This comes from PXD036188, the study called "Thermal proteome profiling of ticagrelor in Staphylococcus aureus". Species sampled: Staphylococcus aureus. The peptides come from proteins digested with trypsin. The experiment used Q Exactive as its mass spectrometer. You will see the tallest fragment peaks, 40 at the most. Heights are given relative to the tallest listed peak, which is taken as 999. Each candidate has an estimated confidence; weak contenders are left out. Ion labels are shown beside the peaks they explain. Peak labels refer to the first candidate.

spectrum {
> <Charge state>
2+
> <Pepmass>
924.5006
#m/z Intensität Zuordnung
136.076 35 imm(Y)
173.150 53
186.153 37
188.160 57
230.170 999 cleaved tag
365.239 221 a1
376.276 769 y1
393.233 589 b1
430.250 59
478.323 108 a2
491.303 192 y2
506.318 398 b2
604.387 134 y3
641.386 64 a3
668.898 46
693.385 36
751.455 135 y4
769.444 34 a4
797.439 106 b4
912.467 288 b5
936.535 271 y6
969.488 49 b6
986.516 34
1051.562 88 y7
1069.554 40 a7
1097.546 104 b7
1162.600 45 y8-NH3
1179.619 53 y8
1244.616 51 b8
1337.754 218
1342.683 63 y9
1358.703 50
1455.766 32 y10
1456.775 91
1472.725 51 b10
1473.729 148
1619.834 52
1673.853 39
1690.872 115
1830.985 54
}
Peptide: [TMT6plex]-YLYQDGQFLDK[TMT6plex] (prob. 99%)
PTMs: a TMT 6/10/11-plex tag on the N-terminus and a TMT 6/10/11-plex tag on K11
Share of listed intensity explained: 82%
Backbone bonds with an ion: 10 of 10
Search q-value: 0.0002
Neutral mass: 1846.987 Da
Order not shown by the fragments: none